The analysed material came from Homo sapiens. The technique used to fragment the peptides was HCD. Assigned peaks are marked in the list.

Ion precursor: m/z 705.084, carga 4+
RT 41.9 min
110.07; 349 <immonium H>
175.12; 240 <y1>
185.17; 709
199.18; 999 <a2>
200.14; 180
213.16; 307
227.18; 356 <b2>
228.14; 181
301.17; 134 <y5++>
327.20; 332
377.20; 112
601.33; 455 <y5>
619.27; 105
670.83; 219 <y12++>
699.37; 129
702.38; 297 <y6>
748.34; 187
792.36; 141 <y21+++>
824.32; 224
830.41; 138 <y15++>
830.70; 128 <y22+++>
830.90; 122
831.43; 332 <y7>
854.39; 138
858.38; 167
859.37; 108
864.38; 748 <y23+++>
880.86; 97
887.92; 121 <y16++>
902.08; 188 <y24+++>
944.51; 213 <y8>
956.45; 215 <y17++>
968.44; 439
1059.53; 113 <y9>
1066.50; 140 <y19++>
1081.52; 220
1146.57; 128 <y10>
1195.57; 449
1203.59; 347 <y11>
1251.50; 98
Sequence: ILTDDQGYHDVGYHGSDIETPTLDR
Chance of being right: 99%
Close rivals: none
Formula: C121H181N33O45
Cleavages seen: 17 of 24
From protein: Arylsulfatase I (ARSI, Q5FYB1)
Location: 52-76
Species: Homo sapiens
Residues whose order the peaks leave open: D5-Q6, G7-Y8, V11-Y13, P21-D24